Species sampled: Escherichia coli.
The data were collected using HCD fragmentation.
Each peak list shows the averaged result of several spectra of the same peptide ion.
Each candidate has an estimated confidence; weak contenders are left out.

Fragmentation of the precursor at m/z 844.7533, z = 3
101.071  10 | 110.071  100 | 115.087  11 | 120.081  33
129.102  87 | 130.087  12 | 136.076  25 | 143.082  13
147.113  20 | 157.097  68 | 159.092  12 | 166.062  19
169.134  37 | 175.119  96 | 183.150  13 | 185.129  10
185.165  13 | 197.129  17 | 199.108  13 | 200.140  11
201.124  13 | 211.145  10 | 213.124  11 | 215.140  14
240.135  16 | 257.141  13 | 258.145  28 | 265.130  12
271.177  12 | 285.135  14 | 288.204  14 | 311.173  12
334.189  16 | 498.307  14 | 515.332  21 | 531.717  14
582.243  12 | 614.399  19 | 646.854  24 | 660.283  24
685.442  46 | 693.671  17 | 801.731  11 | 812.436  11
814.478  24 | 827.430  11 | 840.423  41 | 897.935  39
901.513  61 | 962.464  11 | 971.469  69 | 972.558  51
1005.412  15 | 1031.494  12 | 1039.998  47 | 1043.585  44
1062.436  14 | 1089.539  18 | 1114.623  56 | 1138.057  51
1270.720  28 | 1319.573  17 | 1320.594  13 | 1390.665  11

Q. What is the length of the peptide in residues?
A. A total of 25 residues.

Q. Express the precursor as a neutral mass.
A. 2531.238 Da, from (m/z − 1.00728) × 3.

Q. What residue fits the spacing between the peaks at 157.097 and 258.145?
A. Gap: 101.048 | Match: threonine (T) | Residue mass: 101.048

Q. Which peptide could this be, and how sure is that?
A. GVTPVHFDSANDGVAAASEAVNLLR with a sodium ion in place of a proton (+21.982 Da) (unlocalised) (almost certain)

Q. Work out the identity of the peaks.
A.
  175.119 y1
  288.204 y2
  515.332 y4
  614.399 y5
  685.442 y6
  814.478 y7
  901.513 y8
  972.558 y9
  1043.585 y10
  1114.623 y11
  1270.720 y13
  840.423 y17++
  897.935 y18++
  971.469 y19++
  1039.998 y20++
  1089.539 y21++
  1138.057 y22++
  157.097 b2
  258.145 b3
  1319.573 b13
  660.283 b13++
  271.177 y2-NH3
  498.307 y4-NH3
  962.464 y19-H2O++
  1031.494 y20-NH3++
  240.135 b3-H2O
  129.102 a2
  115.087 AA-CO internal
  143.082 AA internal
  169.134 PV-CO internal
  197.129 PV internal
  199.108 TP internal
  201.124 VT internal
  257.141 HF-CO internal
  285.135 HF internal
  334.189 PVH internal
  110.071 imm H
  120.081 imm F
  1320.594 b13 isotope

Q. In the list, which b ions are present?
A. b2, b3 and b13.

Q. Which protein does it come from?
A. Pyruvate kinase II (pykA, P21599), residues 422 to 446.

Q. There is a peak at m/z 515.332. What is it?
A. The annotation at m/z 515.332 is y4, which stands for the last 4 residues (NLLR), charge 1+.

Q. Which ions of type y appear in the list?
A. y1, y2, y4, y5, y6, y7, y8, y9, y10, y11, y13, y17, y18, y19, y20, y21 and y22.